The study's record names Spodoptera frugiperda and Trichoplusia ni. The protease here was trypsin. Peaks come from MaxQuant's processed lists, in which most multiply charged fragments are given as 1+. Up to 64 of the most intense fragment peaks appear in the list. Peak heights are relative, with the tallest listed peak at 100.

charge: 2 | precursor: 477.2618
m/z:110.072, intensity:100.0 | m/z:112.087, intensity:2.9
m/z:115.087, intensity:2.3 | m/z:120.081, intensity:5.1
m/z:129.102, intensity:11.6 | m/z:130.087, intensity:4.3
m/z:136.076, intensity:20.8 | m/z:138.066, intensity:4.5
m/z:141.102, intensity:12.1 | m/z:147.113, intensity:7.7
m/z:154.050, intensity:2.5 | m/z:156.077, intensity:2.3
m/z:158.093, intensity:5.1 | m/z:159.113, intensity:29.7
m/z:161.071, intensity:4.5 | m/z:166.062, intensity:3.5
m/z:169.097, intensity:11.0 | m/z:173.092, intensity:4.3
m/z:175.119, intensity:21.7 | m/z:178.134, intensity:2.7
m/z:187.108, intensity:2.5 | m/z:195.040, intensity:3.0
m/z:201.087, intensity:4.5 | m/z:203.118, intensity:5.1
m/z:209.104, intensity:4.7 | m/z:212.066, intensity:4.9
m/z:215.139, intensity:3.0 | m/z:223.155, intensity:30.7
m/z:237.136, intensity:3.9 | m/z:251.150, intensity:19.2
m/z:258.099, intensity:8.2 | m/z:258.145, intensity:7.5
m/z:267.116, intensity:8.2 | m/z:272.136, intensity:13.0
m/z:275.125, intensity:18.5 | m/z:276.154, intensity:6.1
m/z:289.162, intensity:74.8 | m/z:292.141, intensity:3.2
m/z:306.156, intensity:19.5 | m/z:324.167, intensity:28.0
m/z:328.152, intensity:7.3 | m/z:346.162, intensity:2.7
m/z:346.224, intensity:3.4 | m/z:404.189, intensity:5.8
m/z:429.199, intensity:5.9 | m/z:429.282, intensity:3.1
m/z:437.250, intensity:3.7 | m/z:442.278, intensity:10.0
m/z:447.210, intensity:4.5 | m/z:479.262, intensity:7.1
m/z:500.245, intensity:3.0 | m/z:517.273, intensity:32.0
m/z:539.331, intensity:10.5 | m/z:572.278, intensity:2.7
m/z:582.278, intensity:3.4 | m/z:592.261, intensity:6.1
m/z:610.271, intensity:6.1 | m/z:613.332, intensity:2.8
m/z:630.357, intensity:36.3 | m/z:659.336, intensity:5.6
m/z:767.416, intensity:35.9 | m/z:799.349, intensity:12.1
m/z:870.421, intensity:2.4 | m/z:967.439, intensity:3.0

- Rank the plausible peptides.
  SVHILDNR
Conf.: confident, 99%

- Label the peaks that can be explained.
  110.07 -> imm H; 289.16 -> y2; 630.36 -> y5; 767.42 -> y6; 517.27 -> y4; 223.16 -> int HI-CO; 159.11 -> a2; 324.17 -> b3; 175.12 -> y1; 306.16 -> b3-H2O; 251.15 -> int HI; 272.14 -> y2-NH3; 169.10 -> b2-H2O; 479.26 -> int HILD; 404.19 -> y3; 158.09 -> y1-NH3; 237.14 -> int VH; 437.25 -> b4; 500.25 -> y4-NH3; 112.09 -> imm R-NH3; 613.33 -> y5-NH3; 187.11 -> b2

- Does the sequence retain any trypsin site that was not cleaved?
  No missed cleavages.